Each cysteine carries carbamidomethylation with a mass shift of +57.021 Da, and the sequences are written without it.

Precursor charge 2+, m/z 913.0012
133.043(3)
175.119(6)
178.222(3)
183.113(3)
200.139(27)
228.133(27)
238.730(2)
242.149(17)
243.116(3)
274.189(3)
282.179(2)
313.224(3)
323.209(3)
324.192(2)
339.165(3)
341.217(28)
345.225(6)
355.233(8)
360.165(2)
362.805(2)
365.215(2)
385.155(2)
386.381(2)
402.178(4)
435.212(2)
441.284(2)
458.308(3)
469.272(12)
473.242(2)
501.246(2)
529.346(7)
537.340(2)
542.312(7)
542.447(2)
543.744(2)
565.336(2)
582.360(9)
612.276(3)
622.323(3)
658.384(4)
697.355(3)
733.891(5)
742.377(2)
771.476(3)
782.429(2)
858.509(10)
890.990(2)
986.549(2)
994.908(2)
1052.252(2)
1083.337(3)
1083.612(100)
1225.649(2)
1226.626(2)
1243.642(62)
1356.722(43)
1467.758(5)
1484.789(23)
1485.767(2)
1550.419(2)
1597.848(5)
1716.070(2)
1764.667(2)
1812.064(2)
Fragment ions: 175.119 [y1 +R] | 274.189 [y2 +V] | 345.225 [y3 +A] | 458.308 [y4 +L] | 529.346 [y5 +A] | 658.384 [y6 +E] | 771.476 [y7 +L] | 858.509 [y8 +S] | 986.549 [y9 +Q] | 1083.612 [y10 +P] | 542.312 [y10++] | 1243.642 [y11 +C] | 622.323 [y11++] | 1356.722 [y12 +L] | 1484.789 [y13 +Q] | 1597.848 [y14 +L] | 228.133 [b2 +NL] | 341.217 [b3 +L] | 469.272 [b4 +Q] | 582.360 [b5 +L] | 742.377 [b6 +C] | 441.284 [y4-NH3] | 1225.649 [y11-H2O] | 1226.626 [y11-NH3] | 1467.758 [y13-NH3] | 733.891 [y13-H2O++] | 323.209 [b3-H2O] | 324.192 [b3-NH3] | 565.336 [b5-NH3] | 200.139 [a2] | 313.224 [a3] | 242.149 [int. LQ] | 355.233 [int. LLQ] | 402.178 [int. QLC] | 133.043 [imm C(cam)]
Candidate peptides:
1. NLLQLCPQSLEALAVR (0.99)
Modifications: only the fixed ones
Molecular formula: C79H137N23O24S
Mass error: -2.7 ppm
Explained intensity: 87%
Backbone bonds with an ion: 14 of 15
Measured neutral mass: 1823.988 Da
Residues the ladder does not order: N1-L2

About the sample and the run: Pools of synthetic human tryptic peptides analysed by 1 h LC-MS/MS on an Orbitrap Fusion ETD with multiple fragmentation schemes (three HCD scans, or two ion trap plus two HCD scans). Conditions of this sample: run type: standard. Fragmentation technique: HCD. The sample consists of synthetic peptides.